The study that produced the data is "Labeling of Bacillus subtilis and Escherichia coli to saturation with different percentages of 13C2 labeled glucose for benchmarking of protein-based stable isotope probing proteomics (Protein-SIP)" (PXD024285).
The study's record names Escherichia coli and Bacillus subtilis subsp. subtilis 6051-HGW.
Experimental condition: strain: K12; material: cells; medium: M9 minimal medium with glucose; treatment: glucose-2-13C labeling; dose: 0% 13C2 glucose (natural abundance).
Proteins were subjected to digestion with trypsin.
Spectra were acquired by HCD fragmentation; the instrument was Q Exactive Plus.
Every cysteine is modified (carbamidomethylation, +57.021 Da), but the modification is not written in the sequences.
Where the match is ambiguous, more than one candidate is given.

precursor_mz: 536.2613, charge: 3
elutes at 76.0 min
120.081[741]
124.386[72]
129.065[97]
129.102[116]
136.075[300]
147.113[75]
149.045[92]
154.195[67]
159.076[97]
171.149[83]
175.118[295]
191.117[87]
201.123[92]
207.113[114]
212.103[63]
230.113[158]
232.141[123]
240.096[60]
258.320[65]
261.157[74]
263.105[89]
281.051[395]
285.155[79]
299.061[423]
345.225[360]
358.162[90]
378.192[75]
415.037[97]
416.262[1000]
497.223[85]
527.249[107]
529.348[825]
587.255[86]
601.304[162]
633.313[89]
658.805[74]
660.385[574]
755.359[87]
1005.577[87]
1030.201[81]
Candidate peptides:
  AGTMSGGEQQMLAIGR - near certain
PTMs: none | Formula: C64H111N21O23S2 | Calculated mass: 1605.7603 Da | Error: +1.1 ppm | Protein: High-affinity branched-chain amino acid transport ATP-binding protein LivF (livF, P22731) | Position in protein: 135-150 | Protein's organism: Escherichia coli | Precursor neutral mass: 1605.762 Da
Assignments:
120.081[741] "?"
124.386[72] "?"
129.065[97] "b2"
129.102[116] "?"
136.075[300] "?"
147.113[75] "?"
149.045[92] "?"
154.195[67] "?"
159.076[97] "int. GT"
171.149[83] "?"
175.118[295] "y1"
191.117[87] "?"
201.123[92] "?"
207.113[114] "?"
212.103[63] "b3-H2O"
230.113[158] "b3"
232.141[123] "y2"
240.096[60] "?"
258.320[65] "?"
261.157[74] "?"
263.105[89] "?"
281.051[395] "?"
285.155[79] "?"
299.061[423] "?"
345.225[360] "y3"
358.162[90] "?"
378.192[75] "?"
415.037[97] "?"
416.262[1000] "y4"
497.223[85] "?"
527.249[107] "?"
529.348[825] "y5"
587.255[86] "?"
601.304[162] "?"
633.313[89] "?"
658.805[74] "?"
660.385[574] "y6"
755.359[87] "?"
1005.577[87] "?"
1030.201[81] "?"